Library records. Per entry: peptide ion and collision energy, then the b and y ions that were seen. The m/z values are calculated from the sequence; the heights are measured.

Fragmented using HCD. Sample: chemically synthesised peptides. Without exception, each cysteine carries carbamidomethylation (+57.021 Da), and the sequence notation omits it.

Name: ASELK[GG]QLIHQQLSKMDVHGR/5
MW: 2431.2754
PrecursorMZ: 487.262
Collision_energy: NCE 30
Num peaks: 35
159.076 45 b2
175.119 13 y1
185.103 50 y3^2+
232.140 32 y2
234.638 80 y4^2+
288.119 19 b3
292.151 5 y5^2+
357.671 24 y6^2+
369.199 68 y3
401.203 4 b4
421.719 14 y7^2+
433.559 6 y11^3+
465.235 34 y8^2+
468.268 56 y4
479.246 100 y12^3+
516.940 50 y13^3+
521.777 23 y9^2+
554.635 33 y14^3+
583.295 57 y5
585.806 17 y10^2+
597.321 35 y15^3+
643.341 10 b5
649.835 48 y11^2+
678.034 57 y16^3+
714.335 60 y6
715.729 22 y17^3+
718.365 70 y12^2+
771.400 7 b6
774.907 24 y13^2+
831.449 21 y14^2+
842.430 14 y7
895.478 12 y15^2+
929.462 20 y8
1042.546 8 y9
1170.605 6 y10

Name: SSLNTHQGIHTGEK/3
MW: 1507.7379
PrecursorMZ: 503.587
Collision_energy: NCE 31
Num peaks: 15
147.113 34 y1
175.071 46 b2
286.145 13 y5^2+
333.177 20 y3
434.225 34 y4
435.227 8 y8^2+
503.757 90 y9^2+
554.281 28 y10^2+
571.283 35 y5
611.302 87 y11^2+
667.844 100 y12^2+
711.360 27 y13^2+
741.389 35 y7
869.448 17 y8
1006.506 17 y9

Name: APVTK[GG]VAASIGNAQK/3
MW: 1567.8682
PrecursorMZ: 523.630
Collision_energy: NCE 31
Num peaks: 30
147.113 12 y1
169.097 17 b2
268.166 8 b3
275.171 5 y2
315.682 5 y6^2+
346.208 6 y3
355.713 7 b6^2+
359.198 3 y7^2+
369.213 4 b4
391.232 8 b7^2+
394.717 2 y8^2+
426.751 2 b8^2+
460.251 7 y4
470.267 3 b9^2+
517.273 100 y5
600.838 2 y11^2+
611.351 9 b5
612.341 4 b12^2+
630.357 31 y6
651.362 9 y12^2+
700.896 5 y13^2+
710.420 13 b6
717.389 54 y7
749.423 4 y14^2+
781.457 12 b7
788.426 37 y8
852.494 7 b8
859.463 21 y9
939.526 10 b9
958.532 8 y10

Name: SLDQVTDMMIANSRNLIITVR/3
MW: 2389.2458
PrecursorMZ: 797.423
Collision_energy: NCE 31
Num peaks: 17
175.119 5 y1
201.123 19 b2
316.150 9 b3
444.209 11 b4
488.319 1 y4
536.335 2 y9^2+
543.277 5 b5
593.357 3 y10^2+
628.875 9 y11^2+
685.417 8 y12^2+
750.938 10 y13^2+
816.458 20 y14^2+
873.971 24 y15^2+
924.495 100 y16^2+
974.029 40 y17^2+
1038.059 12 y18^2+
1095.572 30 y19^2+

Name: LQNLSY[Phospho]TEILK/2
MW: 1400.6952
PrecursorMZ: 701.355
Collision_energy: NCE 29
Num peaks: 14
147.113 12 y1
242.150 69 b2
260.197 14 y2
356.193 35 b3
373.281 8 y3
469.277 6 b4
502.324 4 y4
523.762 6 y8^2+
603.371 10 y5
644.813 6 y10^2+
846.401 18 y6
933.433 80 y7
1046.517 32 y8
1160.560 100 y9

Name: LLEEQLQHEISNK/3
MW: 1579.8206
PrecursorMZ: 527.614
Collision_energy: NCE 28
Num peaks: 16
147.113 4 y1
227.175 18 b2
261.156 2 y2
348.188 8 y3
364.190 2 y6^2+
461.272 3 y4
484.762 3 y8^2+
548.791 6 y9^2+
590.314 3 y5
613.319 18 b5
677.833 100 y11^2+
727.373 8 y6
734.376 40 y12^2+
855.432 4 y7
968.516 5 y8
1120.563 2 b9